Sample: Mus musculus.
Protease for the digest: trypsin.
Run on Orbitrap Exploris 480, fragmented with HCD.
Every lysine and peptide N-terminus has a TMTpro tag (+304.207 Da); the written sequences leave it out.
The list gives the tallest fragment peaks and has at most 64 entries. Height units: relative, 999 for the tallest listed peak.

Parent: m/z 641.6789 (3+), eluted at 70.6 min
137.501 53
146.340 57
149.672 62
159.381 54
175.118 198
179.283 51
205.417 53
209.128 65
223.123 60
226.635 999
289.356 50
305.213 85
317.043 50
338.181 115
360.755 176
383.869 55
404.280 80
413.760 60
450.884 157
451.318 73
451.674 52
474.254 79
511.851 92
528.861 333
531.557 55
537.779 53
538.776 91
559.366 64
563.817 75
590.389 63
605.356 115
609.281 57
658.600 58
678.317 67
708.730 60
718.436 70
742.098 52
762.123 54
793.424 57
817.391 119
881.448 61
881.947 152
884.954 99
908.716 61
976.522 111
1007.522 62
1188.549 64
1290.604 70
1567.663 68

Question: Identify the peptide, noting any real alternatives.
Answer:
#1 VSNLEELPRNEYR - confident

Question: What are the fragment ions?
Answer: 175.118 [y1] | 817.391 [y6-NH3] | 338.181 [y2] | 605.356 [b3] | 976.522 [b6] | 538.776 [y8++] | 305.213 [tag ion] | 404.280 [b1] | 474.254 [y7++] | 718.436 [b4] | 1188.549 [y9-NH3] | 793.424 [b11++]